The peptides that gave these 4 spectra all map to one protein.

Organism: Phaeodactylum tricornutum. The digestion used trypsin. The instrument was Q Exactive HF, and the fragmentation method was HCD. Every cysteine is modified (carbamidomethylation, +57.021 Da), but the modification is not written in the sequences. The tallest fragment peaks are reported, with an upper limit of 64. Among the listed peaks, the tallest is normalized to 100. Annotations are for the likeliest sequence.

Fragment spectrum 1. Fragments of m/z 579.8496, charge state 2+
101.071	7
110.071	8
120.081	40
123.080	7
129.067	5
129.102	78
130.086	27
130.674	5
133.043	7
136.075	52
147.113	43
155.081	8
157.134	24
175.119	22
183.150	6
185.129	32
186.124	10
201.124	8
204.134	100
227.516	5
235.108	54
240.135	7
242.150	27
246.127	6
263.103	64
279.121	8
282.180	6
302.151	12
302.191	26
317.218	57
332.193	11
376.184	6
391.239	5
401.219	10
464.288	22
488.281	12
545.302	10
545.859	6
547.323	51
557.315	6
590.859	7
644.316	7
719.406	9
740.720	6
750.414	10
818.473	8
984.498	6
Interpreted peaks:
120.081  Imm-F
129.102  y(1)-H2O
130.086  y(1)-NH3
147.113  y(1)
157.134  a(2)
185.129  b(2)
242.150  b(3)
302.151  internal-PGF
401.219  internal-PGFV
547.323  y(5)
719.406  y(7)
818.473  y(8)
Call: IAGVVTAPGFVK (near certain)

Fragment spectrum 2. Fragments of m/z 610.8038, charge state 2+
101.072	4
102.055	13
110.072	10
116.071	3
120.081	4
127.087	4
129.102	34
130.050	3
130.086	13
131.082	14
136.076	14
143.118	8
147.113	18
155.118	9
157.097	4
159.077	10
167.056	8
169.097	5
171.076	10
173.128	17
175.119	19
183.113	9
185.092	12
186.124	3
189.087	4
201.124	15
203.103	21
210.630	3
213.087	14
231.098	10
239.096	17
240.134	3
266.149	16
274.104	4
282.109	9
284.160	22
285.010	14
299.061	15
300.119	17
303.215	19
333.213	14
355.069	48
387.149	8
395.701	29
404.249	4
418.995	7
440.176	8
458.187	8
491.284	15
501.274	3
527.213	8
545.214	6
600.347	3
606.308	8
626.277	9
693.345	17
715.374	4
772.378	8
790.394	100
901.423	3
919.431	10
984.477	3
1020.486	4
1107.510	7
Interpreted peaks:
102.055  Imm-E
129.102  y(1)-H2O
130.086  y(1)-NH3
147.113  y(1)
173.128  a(2)
183.113  b(2)-H2O
201.124  b(2)
274.104  internal-DSA
282.109  internal-PSD-H2O
284.160  b(3)-H2O
300.119  internal-PSD
333.213  y(3)
387.149  internal-PSDS
395.701  y(8)(2+)
404.249  y(4)
458.187  internal-PSDSA
491.284  y(5)
606.308  y(6)
693.345  y(7)
772.378  y(8)-H2O
790.394  y(8)
901.423  y(9)-H2O
919.431  y(9)
1020.486  y(10)
1107.510  y(11)
Call: LSTEPSDSASVK (near certain)

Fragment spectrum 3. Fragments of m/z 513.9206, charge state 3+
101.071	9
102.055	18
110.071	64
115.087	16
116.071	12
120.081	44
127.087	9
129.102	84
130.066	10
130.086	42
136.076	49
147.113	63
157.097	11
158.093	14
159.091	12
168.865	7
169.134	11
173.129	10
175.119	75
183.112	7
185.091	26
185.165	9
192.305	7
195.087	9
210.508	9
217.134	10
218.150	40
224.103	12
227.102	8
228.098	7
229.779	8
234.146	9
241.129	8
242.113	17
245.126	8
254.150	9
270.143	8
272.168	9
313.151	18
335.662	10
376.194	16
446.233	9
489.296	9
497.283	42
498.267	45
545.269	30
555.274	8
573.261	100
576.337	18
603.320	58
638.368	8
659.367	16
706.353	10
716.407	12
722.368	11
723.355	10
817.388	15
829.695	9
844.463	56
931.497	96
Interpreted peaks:
102.055  Imm-E
120.081  Imm-F
129.102  y(1)-H2O
130.086  y(1)-NH3
147.113  y(1)
218.150  y(2)
241.129  b(2)-NH3
335.662  b(6)(2+)
545.269  a(5)
573.261  b(5)
576.337  y(6)
706.353  y(7)-NH3
817.388  b(7)
Call: TREGEPFM[Oxidation]SSAIAK (near certain)

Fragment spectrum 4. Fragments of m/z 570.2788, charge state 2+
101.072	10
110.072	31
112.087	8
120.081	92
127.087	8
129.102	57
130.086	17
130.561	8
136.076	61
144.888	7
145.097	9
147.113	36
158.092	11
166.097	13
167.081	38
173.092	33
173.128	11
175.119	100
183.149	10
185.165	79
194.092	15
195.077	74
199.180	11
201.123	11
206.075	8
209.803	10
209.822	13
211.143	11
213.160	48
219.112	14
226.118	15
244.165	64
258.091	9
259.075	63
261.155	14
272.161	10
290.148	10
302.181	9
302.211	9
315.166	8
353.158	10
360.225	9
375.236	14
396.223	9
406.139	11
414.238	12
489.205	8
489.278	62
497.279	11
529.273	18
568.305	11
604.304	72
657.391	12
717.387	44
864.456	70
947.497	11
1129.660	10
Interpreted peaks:
101.072  a(1)
112.087  Imm-R-NH3
120.081  Imm-F
158.092  y(1)-NH3
175.119  y(1)
258.091  b(2)-H2O
259.075  b(2)-NH3
315.166  internal-NSL
375.236  y(3)
406.139  b(3)-NH3
489.278  y(4)
604.304  y(5)
717.387  y(6)
864.456  y(7)
947.497  y(8)-CH4SO
Call: QM[Oxidation]FLDNSLR (near certain)

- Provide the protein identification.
  Uncharacterized protein (PHATRDRAFT_54686, B7G2A6).

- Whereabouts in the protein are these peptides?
  LSTEPSDSASVK (302-313), IAGVVTAPGFVK (412-423), QMFLDNSLR (455-463), TREGEPFMSSAIAK (737-750).

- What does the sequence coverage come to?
  4% (47 of 1226 residues).